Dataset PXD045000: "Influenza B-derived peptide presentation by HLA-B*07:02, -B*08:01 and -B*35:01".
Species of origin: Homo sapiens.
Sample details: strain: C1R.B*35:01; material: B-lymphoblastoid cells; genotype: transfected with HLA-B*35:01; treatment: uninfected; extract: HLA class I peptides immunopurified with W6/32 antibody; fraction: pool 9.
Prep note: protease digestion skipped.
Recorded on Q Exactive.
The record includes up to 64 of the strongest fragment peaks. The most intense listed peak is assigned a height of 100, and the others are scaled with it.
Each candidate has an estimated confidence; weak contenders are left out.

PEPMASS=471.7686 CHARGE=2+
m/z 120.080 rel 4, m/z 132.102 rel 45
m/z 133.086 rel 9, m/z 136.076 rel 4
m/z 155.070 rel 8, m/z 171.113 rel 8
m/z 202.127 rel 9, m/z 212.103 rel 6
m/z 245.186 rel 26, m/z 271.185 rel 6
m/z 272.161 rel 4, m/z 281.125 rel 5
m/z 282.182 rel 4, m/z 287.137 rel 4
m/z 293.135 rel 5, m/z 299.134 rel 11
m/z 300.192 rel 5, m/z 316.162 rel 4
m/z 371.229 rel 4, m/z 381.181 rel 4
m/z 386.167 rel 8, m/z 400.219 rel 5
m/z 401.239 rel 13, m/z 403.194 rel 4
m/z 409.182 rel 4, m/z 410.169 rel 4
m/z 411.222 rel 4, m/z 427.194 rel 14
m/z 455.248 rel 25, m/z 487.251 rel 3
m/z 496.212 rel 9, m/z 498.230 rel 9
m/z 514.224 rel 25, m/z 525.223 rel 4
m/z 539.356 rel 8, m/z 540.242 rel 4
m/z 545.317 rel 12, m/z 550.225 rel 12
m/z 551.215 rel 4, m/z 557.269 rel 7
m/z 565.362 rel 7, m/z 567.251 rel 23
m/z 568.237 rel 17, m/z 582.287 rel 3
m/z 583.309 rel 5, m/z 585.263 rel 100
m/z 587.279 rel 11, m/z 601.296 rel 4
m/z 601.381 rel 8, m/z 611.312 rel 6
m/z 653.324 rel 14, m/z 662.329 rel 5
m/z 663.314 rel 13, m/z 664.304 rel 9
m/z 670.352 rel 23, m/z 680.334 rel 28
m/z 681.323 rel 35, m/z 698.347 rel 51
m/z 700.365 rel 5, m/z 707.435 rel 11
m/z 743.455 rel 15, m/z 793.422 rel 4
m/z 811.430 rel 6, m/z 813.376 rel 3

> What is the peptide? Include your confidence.
1) SPNSQALIL	0.99

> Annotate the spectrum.
132.102  y1
212.103  internal PN
245.186  y2
281.125  b3-H2O
287.137  internal SQA
299.134  b3
386.167  b4
400.219  internal SQAL
427.194  internal PNSQ
496.212  b5-H2O
498.230  internal PNSQA
514.224  b5
557.269  a6
567.251  b6-H2O
568.237  b6-NH3
585.263  b6
611.312  internal PNSQAL
670.352  a7
680.334  b7-H2O
681.323  b7-NH3
698.347  b7
793.422  b8-H2O
811.430  b8

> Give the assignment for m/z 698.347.
What appears at m/z 698.347 is b7, namely the first 7 residues (SPNSQAL), charge 1+.